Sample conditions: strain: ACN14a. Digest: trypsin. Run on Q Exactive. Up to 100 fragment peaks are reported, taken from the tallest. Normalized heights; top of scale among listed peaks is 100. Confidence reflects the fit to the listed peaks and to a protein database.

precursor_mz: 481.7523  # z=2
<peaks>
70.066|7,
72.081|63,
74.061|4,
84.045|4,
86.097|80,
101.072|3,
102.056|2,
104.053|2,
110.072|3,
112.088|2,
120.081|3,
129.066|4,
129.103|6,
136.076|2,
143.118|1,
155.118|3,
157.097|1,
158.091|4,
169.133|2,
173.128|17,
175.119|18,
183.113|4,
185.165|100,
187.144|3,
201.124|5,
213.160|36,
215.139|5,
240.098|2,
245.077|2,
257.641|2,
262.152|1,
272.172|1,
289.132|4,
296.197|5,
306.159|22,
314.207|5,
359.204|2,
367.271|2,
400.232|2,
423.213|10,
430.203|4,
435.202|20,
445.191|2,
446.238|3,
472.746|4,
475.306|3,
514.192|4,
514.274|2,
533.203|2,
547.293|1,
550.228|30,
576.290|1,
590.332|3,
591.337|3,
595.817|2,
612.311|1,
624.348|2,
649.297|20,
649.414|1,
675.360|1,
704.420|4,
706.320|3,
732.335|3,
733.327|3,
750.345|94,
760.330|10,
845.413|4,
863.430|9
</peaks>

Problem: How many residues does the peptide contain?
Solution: 8 residues long.

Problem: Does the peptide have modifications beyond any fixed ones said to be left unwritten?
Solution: Nope.

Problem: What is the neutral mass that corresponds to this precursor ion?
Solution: 961.490 Da, the result of (m/z minus 1.00728) times 2.

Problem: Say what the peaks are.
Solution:
175.119	y1 +R
306.159	y2 +M
435.202	y3 +E
550.228	y4 +D
649.297	y5 +V
750.345	y6 +T
863.430	y7 +L
213.160	b2 +VL
314.207	b3 +T
158.091	y1-NH3
289.132	y2-NH3
533.203	y4-NH3
732.335	y6-H2O
845.413	y7-H2O
423.213	y7-H2O(2+)
296.197	b3-H2O
185.165	a2
472.746	precursor-H2O(2+)
173.128	internal TV-CO
183.113	internal TV-H2O
187.144	internal LT-CO
201.124	internal TV
215.139	internal LT
245.077	internal DE
445.191	internal TVDE
72.081	Imm-V
74.061	Imm-T
84.045	Imm-E-H2O
86.097	Imm-L/I
102.056	Imm-E
104.053	Imm-M
112.088	Imm-R-NH3

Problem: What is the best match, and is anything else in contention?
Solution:
#1 VLTVDEMR, 0.99

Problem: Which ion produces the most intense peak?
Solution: The m/z 185.165 peak is a2, meaning the first 2 residues (VL), charge 1+, minus CO.